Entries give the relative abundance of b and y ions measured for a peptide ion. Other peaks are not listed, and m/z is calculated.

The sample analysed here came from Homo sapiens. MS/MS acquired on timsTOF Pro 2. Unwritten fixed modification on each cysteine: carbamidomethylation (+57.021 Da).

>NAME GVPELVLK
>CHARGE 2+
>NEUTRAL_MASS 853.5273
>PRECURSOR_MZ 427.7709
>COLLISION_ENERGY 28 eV
m/e        height     assignment
--------------------------------
254.150    0.482      b3
260.197    0.583      y2
359.265    0.352      y3
472.349    0.488      y4
496.277    0.196      b5
601.392    0.317      y5
698.445    1.000      y6

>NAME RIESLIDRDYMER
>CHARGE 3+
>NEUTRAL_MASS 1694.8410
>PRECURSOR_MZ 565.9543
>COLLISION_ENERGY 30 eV
m/e        height     assignment
--------------------------------
435.200    0.802      y6(2+)
435.202    1.000      y3
486.267    0.355      b4
492.285    0.942      b8(2+)
549.799    0.909      b9(2+)
598.265    0.711      y4
599.351    0.917      b5
631.330    0.636      b10(2+)
649.314    0.777      y10(2+)
696.851    0.802      b11(2+)
712.435    0.834      b6
713.292    0.727      y5
713.835    0.669      y11(2+)
761.372    0.810      b12(2+)
770.377    0.694      y12(2+)
827.462    0.703      b7

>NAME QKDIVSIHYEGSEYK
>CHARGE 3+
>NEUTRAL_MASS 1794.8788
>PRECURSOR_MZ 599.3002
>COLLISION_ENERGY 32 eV
m/e        height     assignment
--------------------------------
372.188    0.825      b3
506.722    0.825      y8(2+)
583.272    0.553      y5
606.780    0.874      y10(2+)
656.314    1.000      y11(2+)
712.315    0.476      y6
770.370    0.854      y13(2+)
784.456    0.796      b7
875.378    0.495      y7
1012.437   0.622      y8

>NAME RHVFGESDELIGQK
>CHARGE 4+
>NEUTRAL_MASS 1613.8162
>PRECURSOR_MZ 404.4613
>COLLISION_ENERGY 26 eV
m/e        height     assignment
--------------------------------
223.142    0.833      y4(2+)
294.167    0.502      b2
332.193    0.833      y3
393.236    0.508      b3
407.204    0.450      b7(2+)
445.277    1.000      y4
464.717    0.550      b8(2+)
540.304    0.414      b4
558.361    0.288      y5
597.326    0.780      b5
687.404    0.382      y6
726.368    0.623      b6
813.400    0.387      b7
928.427    0.906      b8
1057.470   0.241      b9

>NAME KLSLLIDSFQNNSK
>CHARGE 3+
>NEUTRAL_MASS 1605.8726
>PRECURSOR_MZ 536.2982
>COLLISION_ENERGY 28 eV
m/e        height     assignment
--------------------------------
442.302    0.288      b4
462.231    0.747      y4
555.386    1.000      b5
590.289    0.371      y5
668.471    0.276      b6
737.358    0.388      y6
783.497    0.276      b7
824.390    0.406      y7
870.529    0.200      b8
939.417    0.282      y8
1017.598   0.129      b9

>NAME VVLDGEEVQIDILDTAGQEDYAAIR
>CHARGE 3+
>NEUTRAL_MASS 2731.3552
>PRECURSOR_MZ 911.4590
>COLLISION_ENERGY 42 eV
m/e        height     assignment
--------------------------------
359.240    0.434      y3
547.267    0.646      y10(2+)
593.341    0.520      y5
597.791    0.594      y11(2+)
613.319    0.400      b6
742.362    0.269      b7
837.410    0.292      y7
841.430    0.160      b8
965.469    0.280      y8
969.489    0.189      b9
1022.490   0.800      y9
1093.527   1.000      y10
1194.575   0.063      y11
1197.600   0.171      b11
1309.602   0.149      y12
1310.684   0.389      b12
1423.768   0.183      b13
1650.797   0.051      y15

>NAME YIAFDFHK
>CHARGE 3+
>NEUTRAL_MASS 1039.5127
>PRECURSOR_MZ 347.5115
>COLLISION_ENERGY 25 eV
m/e        height     assignment
--------------------------------
284.172    0.701      y2
347.171    1.000      y5(2+)
431.240    0.639      y3
495.260    0.549      b4
546.267    0.556      y4
693.336    0.451      y5
764.373    0.347      y6

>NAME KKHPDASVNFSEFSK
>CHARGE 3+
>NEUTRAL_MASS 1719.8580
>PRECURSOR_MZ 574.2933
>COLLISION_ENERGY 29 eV
m/e        height     assignment
--------------------------------
257.197    0.366      b2
382.706    0.633      b7(2+)
394.256    0.425      b3
429.703    0.547      y7(2+)
432.240    0.593      b8(2+)
489.262    0.348      b9(2+)
510.256    0.335      y4
562.796    0.041      b10(2+)
597.288    0.851      y5
606.336    0.407      b5
664.312    0.425      y12(2+)
670.833    0.543      b12(2+)
677.373    0.321      b6
732.841    0.633      y13(2+)
744.356    0.484      y6
744.367    0.222      b13(2+)
764.405    0.430      b7
796.889    0.448      y14(2+)
858.399    1.000      y7
863.473    0.267      b8
957.468    0.104      y8
977.516    0.276      b9
1044.500   0.330      y9
1115.537   0.163      y10

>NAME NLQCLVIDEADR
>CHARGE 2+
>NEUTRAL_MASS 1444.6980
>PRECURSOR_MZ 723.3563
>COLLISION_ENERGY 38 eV
m/e        height     assignment
--------------------------------
228.134    0.359      b2
290.146    0.207      y2
356.193    0.611      b3
361.183    0.315      y3
490.226    0.430      y4
516.224    0.141      b4
605.253    0.370      y5
629.308    0.411      b5
718.337    0.437      y6
728.376    0.467      b6
817.405    1.000      y7
841.460    0.315      b7
930.489    0.300      y8
1085.530   0.400      b9
1090.520   0.393      y9
1218.578   0.237      y10